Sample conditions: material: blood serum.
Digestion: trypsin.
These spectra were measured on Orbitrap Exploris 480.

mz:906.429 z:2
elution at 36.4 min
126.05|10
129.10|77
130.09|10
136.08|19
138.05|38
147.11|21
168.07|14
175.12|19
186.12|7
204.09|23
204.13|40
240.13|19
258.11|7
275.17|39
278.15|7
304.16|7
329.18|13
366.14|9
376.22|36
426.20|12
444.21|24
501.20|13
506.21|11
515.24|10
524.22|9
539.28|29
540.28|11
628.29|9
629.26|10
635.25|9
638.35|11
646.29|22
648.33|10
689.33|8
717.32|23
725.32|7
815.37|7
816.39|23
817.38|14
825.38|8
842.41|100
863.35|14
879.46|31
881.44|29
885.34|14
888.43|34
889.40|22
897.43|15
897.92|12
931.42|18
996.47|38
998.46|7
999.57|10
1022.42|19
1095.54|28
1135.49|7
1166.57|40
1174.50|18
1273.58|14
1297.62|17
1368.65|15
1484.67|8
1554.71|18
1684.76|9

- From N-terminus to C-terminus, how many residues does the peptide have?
  It contains 18 residues.

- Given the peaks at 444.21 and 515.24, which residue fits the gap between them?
  A residue mass of 71.04, that of alanine (A), matches the observed gap of 71.03.

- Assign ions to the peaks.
  y1+ 147.11, y2+ 204.13, y3+ 275.17, y4+ 376.22, y5+ 539.28, y6+ 638.35, y9+ 881.44, y10+ 996.47, y11+ 1095.54, y12+ 1166.57, y13+ 1297.62, y14+ 1368.65, y16+ 1554.71, b3+ 329.18, b4+ 444.21, b5+ 515.24, b6+ 646.29, b7+ 717.32, b8+ 816.39, b9+ 931.42, b12+ 1174.50, b13+ 1273.58, y1-H2O+ 129.10, y1-NH3+ 130.09, y2-H2O+ 186.12, b2-H2O+ 240.13, b4-H2O+ 426.20, b6-NH3+ 629.26, b13-H2O++ 628.29, a7+ 689.33, precursor-H2O++ 897.43, precursor-NH3++ 897.92, ADA internal 258.11, immonium Y 136.08

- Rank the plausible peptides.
  KEADAMAVDGGQ(+0.98)VYTAGK [fairly confident, 95%]

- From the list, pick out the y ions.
  y1, y2, y3, y4, y5, y6, y9, y10, y11, y12, y13, y14 and y16.

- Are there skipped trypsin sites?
  1 in total, after K1.